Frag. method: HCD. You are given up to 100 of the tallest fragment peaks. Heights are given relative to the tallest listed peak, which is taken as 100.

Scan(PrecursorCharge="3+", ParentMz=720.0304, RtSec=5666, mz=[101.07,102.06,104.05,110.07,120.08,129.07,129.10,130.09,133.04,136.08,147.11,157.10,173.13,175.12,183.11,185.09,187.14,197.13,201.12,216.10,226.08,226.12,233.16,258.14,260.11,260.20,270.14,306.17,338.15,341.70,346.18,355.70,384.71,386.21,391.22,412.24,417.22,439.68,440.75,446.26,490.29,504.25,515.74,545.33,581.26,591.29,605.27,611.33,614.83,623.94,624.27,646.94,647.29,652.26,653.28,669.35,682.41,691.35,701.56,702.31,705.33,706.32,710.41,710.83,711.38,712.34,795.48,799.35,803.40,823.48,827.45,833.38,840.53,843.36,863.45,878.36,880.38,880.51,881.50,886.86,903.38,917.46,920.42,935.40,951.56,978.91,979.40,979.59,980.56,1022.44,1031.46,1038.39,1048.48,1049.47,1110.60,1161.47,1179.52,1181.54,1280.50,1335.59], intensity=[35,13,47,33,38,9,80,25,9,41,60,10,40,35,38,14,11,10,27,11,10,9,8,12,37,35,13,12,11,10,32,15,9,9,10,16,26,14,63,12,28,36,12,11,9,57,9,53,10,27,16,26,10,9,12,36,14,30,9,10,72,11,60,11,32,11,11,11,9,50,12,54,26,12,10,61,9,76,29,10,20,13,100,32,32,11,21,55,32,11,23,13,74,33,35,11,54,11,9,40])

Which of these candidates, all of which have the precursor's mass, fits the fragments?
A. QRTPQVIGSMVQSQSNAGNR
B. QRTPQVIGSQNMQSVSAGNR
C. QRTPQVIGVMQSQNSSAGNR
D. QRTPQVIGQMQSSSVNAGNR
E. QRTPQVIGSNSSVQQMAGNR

C, namely QRTPQVIGVMQSQNSSAGNR. Tally of matched b and y ions: 13 for A, 13 for B, 21 for C, 12 for D and 12 for E.

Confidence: confident
Peak labels:
  101.07 a1
  104.05 Imm-M
  129.07 internal AG
  129.10 internal GV-CO
  157.10 internal GV
  175.12 y1
  216.10 internal QS
  226.12 internal PQ
  260.11 internal MQ
  306.17 b5++
  346.18 y3
  355.70 b6++
  386.21 b3
  412.24 b7++
  417.22 y4
  440.75 b8++
  490.29 b9++
  504.25 y5
  515.74 y10-H2O++
  581.26 y11-H2O++
  591.29 y6
  611.33 b5
  705.33 y7
  823.48 b7
  833.38 y8
  880.51 b8
  920.42 y9
  1031.46 y10-NH3
  1048.48 y10
  1110.60 b10
  1179.52 y11
  1335.59 y13